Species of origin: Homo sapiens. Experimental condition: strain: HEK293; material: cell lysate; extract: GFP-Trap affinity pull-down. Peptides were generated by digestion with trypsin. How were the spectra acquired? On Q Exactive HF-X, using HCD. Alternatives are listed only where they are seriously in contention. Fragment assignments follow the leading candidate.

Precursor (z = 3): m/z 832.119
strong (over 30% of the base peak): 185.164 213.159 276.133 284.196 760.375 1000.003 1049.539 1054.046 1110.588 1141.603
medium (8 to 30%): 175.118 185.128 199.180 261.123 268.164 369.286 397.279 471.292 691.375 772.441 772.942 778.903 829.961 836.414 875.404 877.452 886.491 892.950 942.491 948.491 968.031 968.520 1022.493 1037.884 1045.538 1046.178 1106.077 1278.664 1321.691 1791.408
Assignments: y1 +R 175.118, y7 760.375, y8 +D 875.404, y14^2+ 778.903, y15^2+ +D 836.414, y16^2+ +I 892.950, y17^2+ +V 942.491, y18^2+ +D 1000.003, y19^2+ +V 1049.539, y20^2+ +I 1106.077, y21^2+ +A 1141.603, b2 +LV 213.159, b3 +A 284.196, b4 +I 397.279, a2 185.164, a4 369.286, int. AI 185.128
Possible peptides: {"LVAIVDVIDQNRALVDGPCTQVR": "very high"}
Modifications: none | Explained intensity: 58% | Cleavages seen: 11 of 22 | Precursor neutral mass: 2493.335 Da | Residues whose order the peaks leave open: L1-V2, Q10-V15, G17-V22